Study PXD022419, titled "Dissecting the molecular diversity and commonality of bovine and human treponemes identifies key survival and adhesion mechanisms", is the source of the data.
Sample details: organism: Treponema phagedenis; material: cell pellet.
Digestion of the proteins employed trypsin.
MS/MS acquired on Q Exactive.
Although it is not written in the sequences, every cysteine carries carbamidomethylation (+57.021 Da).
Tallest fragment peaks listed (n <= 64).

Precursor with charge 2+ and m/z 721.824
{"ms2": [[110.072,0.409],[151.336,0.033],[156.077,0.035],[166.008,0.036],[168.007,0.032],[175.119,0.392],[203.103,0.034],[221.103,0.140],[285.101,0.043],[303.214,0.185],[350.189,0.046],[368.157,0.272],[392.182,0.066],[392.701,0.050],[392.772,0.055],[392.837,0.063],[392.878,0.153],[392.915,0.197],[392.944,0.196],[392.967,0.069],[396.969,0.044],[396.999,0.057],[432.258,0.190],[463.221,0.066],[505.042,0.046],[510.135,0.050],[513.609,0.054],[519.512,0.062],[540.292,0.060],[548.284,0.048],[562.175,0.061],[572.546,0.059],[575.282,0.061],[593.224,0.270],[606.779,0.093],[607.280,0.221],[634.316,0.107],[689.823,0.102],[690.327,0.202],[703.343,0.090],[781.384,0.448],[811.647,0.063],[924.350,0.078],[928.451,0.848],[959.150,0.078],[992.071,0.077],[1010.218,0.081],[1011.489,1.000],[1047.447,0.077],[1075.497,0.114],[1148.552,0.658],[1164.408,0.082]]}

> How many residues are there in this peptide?
11 residues in total.

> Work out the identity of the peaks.
- imm. H, 110.072
- y1, 175.119
- a2, 203.103
- y2, 303.214
- b3, 368.157
- y3, 432.258
- y9²⁺, 606.779
- y5, 634.316
- precursor-CH4SO²⁺, 689.823
- y6, 781.384
- y7, 928.451
- y8-CH4SO, 1011.489
- y8, 1075.497
- y9-CH4SO, 1148.552

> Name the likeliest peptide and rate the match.
TEHM[Oxidation]FFSDEKR 0.99

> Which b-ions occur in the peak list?
b3.